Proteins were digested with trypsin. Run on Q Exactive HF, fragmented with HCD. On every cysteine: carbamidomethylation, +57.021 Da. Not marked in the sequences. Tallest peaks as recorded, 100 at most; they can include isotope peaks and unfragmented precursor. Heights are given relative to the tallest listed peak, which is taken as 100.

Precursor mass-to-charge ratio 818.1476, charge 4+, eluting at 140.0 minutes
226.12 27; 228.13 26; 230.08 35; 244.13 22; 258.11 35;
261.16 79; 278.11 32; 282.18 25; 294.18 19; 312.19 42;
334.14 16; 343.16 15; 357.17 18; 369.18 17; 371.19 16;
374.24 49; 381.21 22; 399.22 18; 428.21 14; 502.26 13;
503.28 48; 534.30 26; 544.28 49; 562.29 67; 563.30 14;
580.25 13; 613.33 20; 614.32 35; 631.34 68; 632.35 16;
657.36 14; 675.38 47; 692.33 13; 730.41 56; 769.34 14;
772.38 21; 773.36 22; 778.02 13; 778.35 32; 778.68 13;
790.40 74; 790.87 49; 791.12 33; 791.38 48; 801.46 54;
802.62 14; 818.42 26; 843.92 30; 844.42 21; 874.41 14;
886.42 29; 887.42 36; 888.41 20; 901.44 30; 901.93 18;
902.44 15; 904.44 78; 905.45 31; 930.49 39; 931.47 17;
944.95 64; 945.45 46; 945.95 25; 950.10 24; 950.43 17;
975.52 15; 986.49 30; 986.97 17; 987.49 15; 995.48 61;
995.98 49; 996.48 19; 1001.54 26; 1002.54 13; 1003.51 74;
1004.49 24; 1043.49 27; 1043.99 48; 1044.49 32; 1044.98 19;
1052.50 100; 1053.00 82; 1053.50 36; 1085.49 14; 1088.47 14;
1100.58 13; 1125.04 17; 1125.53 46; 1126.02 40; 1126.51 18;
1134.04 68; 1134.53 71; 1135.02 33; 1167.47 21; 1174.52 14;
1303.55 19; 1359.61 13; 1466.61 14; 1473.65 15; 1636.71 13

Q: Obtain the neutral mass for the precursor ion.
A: 3268.561 Da, obtained as 4 × (m/z − 1.00728).

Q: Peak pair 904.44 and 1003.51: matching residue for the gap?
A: Gap of 99.07 observed, consistent with residue mass 99.07 for valine (V).

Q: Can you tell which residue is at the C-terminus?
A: Lysine (K)

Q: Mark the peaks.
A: [(1052.50, "y19++"), (1053.00, "y19++ iso1"), (261.16, "y2"), (904.44, "b8"), (790.40, "b7"), (1003.51, "b9"), (1134.53, "y20++ iso1"), (1134.04, "y20++"), (631.34, "y5"), (562.29, "b5"), (944.95, "y17++"), (995.48, "y18++"), (730.41, "y6"), (801.46, "y7"), (995.98, "y18++ iso1"), (374.24, "y3"), (544.28, "b5-H2O"), (1043.99, "y19-NH3++"), (503.28, "y4"), (675.38, "b6"), (1125.53, "y20-NH3++"), (945.45, "y17++ iso1"), (312.19, "b3"), (1126.02, "y20-NH3++ iso1"), (930.49, "y8"), (887.42, "b8-NH3"), (1053.50, "y19++ iso2"), (258.11, "internal-QE"), (230.08, "internal-DN"), (614.32, "y5-NH3"), (1135.02, "y20++ iso2"), (1044.49, "y19-NH3++ iso1"), (278.11, "internal-YN"), (905.45, "b8 iso1"), (986.49, "b9-NH3"), (901.44, "y16++"), (843.92, "y15++"), (886.42, "b8-H2O"), (1043.49, "y19-H2O++"), (534.30, "a5"), (228.13, "internal-VQ"), (945.95, "y17++ iso2"), (244.13, "y2-NH3"), (381.21, "b4-H2O"), (772.38, "b7-H2O"), (844.42, "y15++ iso1"), (613.33, "y5-H2O"), (996.48, "y18++ iso2"), (294.18, "b3-H2O"), (1044.98, "y19-NH3++ iso2"), (901.93, "y16++ iso1"), (399.22, "b4"), (986.97, "y18-NH3++"), (1125.04, "y20-H2O++"), (632.35, "y5 iso1"), (987.49, "b9-NH3 iso1"), (902.44, "y16++ iso2"), (343.16, "internal-IDN"), (563.30, "b5 iso1"), (1085.49, "b19++"), (657.36, "b6-H2O"), (428.21, "internal-EAVQ"), (1100.58, "y10")]

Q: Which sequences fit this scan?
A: PLTSYIDNVYNTSDNNRSDVAEAVQELNK 99%

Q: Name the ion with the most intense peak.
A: At m/z 1052.50 the ion is y19++, which denotes the last 19 residues (NTSDNNRSDVAEAVQELNK), charge 2+.

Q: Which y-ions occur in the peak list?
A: y2, y3, y4, y5, y6, y7, y8, y10, y15, y16, y17, y18, y19 and y20.